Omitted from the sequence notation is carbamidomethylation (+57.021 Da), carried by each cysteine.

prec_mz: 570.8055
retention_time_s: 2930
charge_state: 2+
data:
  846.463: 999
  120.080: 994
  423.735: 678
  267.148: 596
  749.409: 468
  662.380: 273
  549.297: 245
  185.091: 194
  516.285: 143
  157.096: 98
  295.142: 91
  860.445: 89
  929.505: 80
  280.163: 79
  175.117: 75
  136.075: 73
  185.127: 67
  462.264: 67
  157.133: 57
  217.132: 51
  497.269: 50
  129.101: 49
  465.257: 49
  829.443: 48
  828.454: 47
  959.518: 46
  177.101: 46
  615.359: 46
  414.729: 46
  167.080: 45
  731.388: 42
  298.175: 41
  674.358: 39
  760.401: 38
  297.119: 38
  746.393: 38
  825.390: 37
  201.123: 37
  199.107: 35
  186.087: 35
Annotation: {"846.46": "y8", "120.08": "imm. F", "423.74": "y8++", "267.15": "a2", "749.41": "y7", "662.38": "y6", "549.30": "y5", "185.09": "PS internal", "157.10": "PS-CO internal", "295.14": "b2", "280.16": "PSL-H2O internal", "175.12": "y1", "462.26": "y4", "497.27": "y9++", "829.44": "y8-NH3", "828.45": "y8-H2O", "414.73": "y8-H2O++", "167.08": "PS-H2O internal", "298.18": "PSL internal", "201.12": "SL internal"}
Possible peptides:
#1 FFPSLSSLSR	near certain, 99%
Modified residues: none
Mass error: -0.9 ppm
Explained intensity: 82%
Cleavages seen: 7 of 9
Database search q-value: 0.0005
Protein: Condensin complex subunit 1 (dpy-28, Q9U2M1)
Location: 86-95
Measured neutral mass: 1139.596 Da
Residues the ladder does not order: S7-S9

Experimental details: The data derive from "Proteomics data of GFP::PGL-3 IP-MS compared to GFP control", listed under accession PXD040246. Sample organism: Caenorhabditis elegans. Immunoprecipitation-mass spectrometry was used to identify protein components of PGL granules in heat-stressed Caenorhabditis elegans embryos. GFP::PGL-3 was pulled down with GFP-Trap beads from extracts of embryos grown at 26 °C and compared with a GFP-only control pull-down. The sample: material: embryos; treatment: heat stress (26 °C); extract: GFP-Trap immunoprecipitation. Proteins were digested with trypsin. MS/MS on Orbitrap Exploris 480, fragmentation by HCD.